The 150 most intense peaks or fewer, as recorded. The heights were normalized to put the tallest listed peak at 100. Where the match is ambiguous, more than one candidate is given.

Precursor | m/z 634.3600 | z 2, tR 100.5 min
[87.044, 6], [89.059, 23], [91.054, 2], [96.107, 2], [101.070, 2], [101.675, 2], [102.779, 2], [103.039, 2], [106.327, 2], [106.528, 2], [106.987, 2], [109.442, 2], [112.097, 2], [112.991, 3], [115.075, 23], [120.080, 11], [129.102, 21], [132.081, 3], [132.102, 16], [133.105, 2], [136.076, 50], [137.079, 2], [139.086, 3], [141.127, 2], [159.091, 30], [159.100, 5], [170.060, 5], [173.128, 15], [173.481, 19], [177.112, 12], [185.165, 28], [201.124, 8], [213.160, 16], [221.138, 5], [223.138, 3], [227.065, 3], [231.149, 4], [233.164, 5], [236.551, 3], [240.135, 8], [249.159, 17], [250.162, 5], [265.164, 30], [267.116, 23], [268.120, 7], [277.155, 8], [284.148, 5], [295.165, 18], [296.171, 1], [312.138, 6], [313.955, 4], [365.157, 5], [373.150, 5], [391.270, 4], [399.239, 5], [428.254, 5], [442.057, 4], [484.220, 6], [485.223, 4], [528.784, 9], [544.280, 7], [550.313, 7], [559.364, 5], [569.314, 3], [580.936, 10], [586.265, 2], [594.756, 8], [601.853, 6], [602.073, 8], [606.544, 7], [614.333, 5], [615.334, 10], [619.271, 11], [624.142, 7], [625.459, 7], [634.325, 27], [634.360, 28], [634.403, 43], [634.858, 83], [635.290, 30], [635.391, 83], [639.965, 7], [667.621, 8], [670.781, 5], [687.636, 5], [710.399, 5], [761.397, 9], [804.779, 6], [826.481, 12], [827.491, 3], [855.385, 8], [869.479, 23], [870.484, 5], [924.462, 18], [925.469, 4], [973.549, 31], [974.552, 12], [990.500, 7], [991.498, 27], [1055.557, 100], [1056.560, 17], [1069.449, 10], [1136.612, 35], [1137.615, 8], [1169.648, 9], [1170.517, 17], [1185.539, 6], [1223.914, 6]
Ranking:
* VLWGEKIFYL: very strong
Formula: C65H94N12O14
Precursor mass error: +3.3 ppm
Intensity explained: 36%
Protein match: Lysine-specific demethylase 7A (KDM7A, Q6ZMT4)
Protein positions: 294-303
Organism: Homo sapiens
Assignments:
120.080,imm(F)
132.102,y1
133.105,y1 isotope
136.076,imm(Y)
137.079,imm(Y) isotope
159.091,imm(W)
185.165,a2
213.160,b2
277.155,y2-H2O
295.165,y2
296.171,y2 isotope
373.150,internal WGE
399.239,b3
428.254,internal GEKI
634.360,parent^2+
826.481,b7
827.491,b7 isotope
869.479,y7
870.484,y7 isotope
973.549,b8
974.552,b8 isotope
1055.557,y8
1056.560,y8 isotope
1136.612,b9
1137.615,b9 isotope

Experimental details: Source species: Homo sapiens. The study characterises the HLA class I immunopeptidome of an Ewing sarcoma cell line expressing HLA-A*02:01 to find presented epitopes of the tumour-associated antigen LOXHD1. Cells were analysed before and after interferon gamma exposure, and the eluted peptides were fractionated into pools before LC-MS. The peptides were not produced by a protease digestion step. These spectra were measured on Orbitrap Fusion.